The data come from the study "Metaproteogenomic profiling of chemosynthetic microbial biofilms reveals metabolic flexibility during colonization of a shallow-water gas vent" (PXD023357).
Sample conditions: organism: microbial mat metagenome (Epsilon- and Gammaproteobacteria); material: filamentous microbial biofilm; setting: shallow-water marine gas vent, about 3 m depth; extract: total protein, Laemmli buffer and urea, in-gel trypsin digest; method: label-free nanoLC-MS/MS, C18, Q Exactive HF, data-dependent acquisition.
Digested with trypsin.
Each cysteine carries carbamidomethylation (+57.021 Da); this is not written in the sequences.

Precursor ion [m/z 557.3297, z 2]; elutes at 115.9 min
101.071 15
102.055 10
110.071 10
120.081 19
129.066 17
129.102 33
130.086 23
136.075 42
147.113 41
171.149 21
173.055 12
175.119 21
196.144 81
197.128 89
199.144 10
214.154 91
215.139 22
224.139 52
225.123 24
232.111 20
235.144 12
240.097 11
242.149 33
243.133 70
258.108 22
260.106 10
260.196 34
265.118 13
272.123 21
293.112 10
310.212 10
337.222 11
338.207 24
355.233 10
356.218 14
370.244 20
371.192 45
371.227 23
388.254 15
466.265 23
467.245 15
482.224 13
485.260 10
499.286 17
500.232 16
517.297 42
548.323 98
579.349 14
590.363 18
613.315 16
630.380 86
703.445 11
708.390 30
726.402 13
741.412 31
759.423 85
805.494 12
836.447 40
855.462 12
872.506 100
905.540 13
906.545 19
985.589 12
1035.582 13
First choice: QLLELEQIK - 0.99
Modified residues: none
Theoretical neutral mass: 1112.6441 Da
Explained intensity: 70%
Cleavages seen: 8 of 8
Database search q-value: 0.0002
Measured neutral mass: 1112.645 Da
Ions assigned: 872.51 -> y7 | 548.32 -> precursor-H2O^2 | 214.15 -> a2 | 630.38 -> y5 | 759.42 -> y6 | 243.13 -> int. LE | 224.14 -> b2-H2O | 371.19 -> int. LEQ | 517.30 -> y4 | 147.11 -> y1 | 836.45 -> b7-H2O | 260.20 -> y2 | 129.10 -> y1-H2O | 242.15 -> b2 | 741.41 -> y6-H2O | 708.39 -> b6-H2O | 338.21 -> b3-NH3 | 225.12 -> b2-NH3 | 371.23 -> y3-NH3 | 130.09 -> y1-NH3 | 466.27 -> b4-H2O | 215.14 -> int. LE-CO | 258.11 -> int. EQ | 370.24 -> y3-H2O | 499.29 -> y4-H2O | 500.23 -> int. ELEQ | 388.25 -> y3 | 101.07 -> a1 | 467.25 -> b4-NH3 | 579.35 -> b5-H2O | 356.22 -> int. LLE | 726.40 -> b6 | 985.59 -> y8 | 240.10 -> int. EQ-H2O | 337.22 -> b3-H2O | 102.06 -> imm(E) | 355.23 -> b3 | 485.26 -> int. LELE